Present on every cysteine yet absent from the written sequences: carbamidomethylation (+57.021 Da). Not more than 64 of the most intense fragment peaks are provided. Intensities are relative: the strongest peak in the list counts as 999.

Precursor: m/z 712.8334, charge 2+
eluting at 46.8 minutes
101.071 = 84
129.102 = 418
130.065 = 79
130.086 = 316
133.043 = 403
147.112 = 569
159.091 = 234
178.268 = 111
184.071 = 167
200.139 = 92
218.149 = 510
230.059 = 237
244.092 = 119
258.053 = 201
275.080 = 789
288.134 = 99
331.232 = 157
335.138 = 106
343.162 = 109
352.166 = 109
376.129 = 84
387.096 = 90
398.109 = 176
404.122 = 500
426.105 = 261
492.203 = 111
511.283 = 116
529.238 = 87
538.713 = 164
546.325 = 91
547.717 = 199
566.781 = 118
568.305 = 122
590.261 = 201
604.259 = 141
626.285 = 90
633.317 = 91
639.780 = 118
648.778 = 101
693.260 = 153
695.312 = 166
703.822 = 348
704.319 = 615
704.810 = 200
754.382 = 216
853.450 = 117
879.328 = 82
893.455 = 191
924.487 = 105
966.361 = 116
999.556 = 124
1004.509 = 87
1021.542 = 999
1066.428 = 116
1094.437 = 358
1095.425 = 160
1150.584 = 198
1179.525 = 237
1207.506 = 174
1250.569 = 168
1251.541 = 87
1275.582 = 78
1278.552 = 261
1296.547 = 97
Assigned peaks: none
Top candidate: no confident match

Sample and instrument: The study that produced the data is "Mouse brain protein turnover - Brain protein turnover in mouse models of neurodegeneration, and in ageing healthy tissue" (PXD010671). Sample species: Mus musculus. Experimental condition: medium: heavy lysine (13C6-lysine) diet. The protein sample was treated with trypsin for digestion. MS/MS on Q Exactive, fragmentation by HCD.